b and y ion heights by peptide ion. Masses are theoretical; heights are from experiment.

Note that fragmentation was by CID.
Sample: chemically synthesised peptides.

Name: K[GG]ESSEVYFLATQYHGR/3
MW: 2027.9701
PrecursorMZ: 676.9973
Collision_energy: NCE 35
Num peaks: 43
230.1135 30 b3^2
232.1404 160 y2
266.6350 40 y4^2
273.6295 20 b4^2
330.6642 30 y5^2
338.1508 50 b5^2
369.1993 340 y3
372.1878 280 b2
381.1881 180 y6^2
387.6851 30 b6^2
416.7067 190 y7^2
459.2198 90 b3
469.2167 150 b7^2
473.2487 190 y8^2
532.2626 779 y4
542.7509 410 b8^2
546.2518 100 b4
546.7829 240 y9^2
599.2930 310 b9^2
628.3146 270 y10^2
634.8115 130 b10^2
660.3212 679 y5
685.3353 40 b11^2
742.3701 60 y12^2
749.3646 40 b12^2
761.3689 939 y6
774.3628 340 b6
785.8860 220 y13^2
829.4021 999 y14^2
830.8963 80 b13^2
832.4060 859 y7
893.9234 340 y15^2
899.4258 330 b14^2
927.9365 160 b15^2
937.4261 460 b7
945.4901 310 y8
1084.4945 320 b8
1092.5585 150 y9
1197.5786 110 b9
1255.6218 30 y10
1268.6157 70 b10
1369.6635 10 b11
1660.7853 10 b13

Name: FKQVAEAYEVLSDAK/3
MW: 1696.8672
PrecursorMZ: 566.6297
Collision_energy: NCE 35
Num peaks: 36
202.6183 20 b3^2
210.6081 20 y4^2
218.1499 60 y2
252.1525 20 b4^2
276.1707 40 b2
316.6843 100 y6^2
333.1768 310 y3
352.1923 50 b6^2
381.2056 70 y7^2
387.7109 150 b7^2
404.2292 60 b3
420.2089 759 y4
462.7373 210 y8^2
469.2425 170 b8^2
498.2558 120 y9^2
503.2976 180 b4
533.2930 999 y5
574.3348 80 b5
583.2980 500 b10^2
598.2957 90 y11^2
632.3614 589 y6
639.8401 779 b11^2
647.8299 120 y12^2
683.3561 390 b12^2
703.3774 150 b6
711.8592 130 y13^2
740.8696 190 b13^2
761.4039 250 y7
774.4145 250 b7
775.9067 140 y14^2
776.3881 370 b14^2
924.4673 70 y8
937.4778 50 b8
995.5044 30 y9
1066.5204 80 b9
1165.5887 30 b10

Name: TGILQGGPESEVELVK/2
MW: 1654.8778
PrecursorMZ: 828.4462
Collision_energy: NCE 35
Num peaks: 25
272.1605 60 b3
359.2653 30 y3
385.2445 60 b4
488.3079 50 y4
513.3031 100 b5
570.3246 30 b6
587.3763 40 y5
627.3461 80 b7
636.3275 50 y12^2
692.8696 260 y13^2
716.4189 40 y6
749.4116 40 y14^2
803.4509 70 y7
853.4414 20 b9
940.4734 10 b10
1029.5463 320 y9
1069.5160 30 b11
1086.5677 300 y10
1143.5892 999 y11
1168.5845 50 b12
1271.6478 250 y12
1297.6271 80 b13
1384.7318 50 y13
1410.7111 50 b14
1509.7795 110 b15

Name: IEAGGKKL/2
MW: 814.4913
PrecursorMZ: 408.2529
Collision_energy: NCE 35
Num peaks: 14
132.1019 20 y1
243.1339 460 b2
260.1969 40 y2
287.1896 110 y6^2
314.1711 90 b3
342.7056 140 b7^2
351.7109 270 y7^2
371.1925 30 b4
445.3133 20 y4
502.3347 140 y5
556.3090 40 b6
573.3719 999 y6
684.4039 80 b7
702.4145 190 y7

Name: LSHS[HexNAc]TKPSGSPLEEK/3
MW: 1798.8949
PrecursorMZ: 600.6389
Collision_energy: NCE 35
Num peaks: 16
276.1554 411 y2
338.1823 176 b3
472.2402 176 y9^2
518.2820 59 y4
521.2642 646 b8^2
536.2877 59 y10^2
586.8115 235 y11^2
593.2910 118 b10^2
615.3348 118 y5
702.3668 411 y6
731.8672 999 y12^2
762.8807 352 b13^2
800.3967 940 y13^2
827.4020 118 b14^2
843.9127 118 y14^2
943.4731 470 y9

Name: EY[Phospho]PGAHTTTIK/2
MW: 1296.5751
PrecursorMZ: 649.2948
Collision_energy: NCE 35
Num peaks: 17
260.1969 30 y2
282.1736 30 y5^2
361.2445 50 y3
373.0795 300 b2
462.2922 60 y4
463.2587 400 y9^2
527.1537 20 b4
563.3399 180 y5
576.2421 20 b10^2
584.7736 120 y10^2
598.1909 20 b5
700.3988 140 y6
735.2498 20 b6
771.4359 30 y7
828.4574 20 y8
925.5101 999 y9
1151.4769 40 b10

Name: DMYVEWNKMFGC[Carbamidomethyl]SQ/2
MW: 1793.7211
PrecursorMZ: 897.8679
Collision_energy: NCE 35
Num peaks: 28
394.1391 110 y3
410.1380 190 b3
429.1859 20 y7^2
451.1606 400 y4
509.2065 140 b4
598.2290 579 y5
599.2570 200 b9^2
638.2490 200 b5
672.7912 20 b10^2
693.3025 70 y11^2
701.3019 20 b11^2
729.2695 290 y6
774.8341 220 y12^2
781.3173 100 b12^2
824.3284 340 b6
840.3544 40 y13^2
857.3644 320 y7
938.3713 150 b7
971.4073 410 y8
1066.4662 190 b8
1157.4867 420 y9
1197.5067 669 b9
1286.5293 360 y10
1344.5752 999 b10
1385.5977 100 y11
1401.5966 180 b11
1561.6272 330 b12
1648.6593 100 b13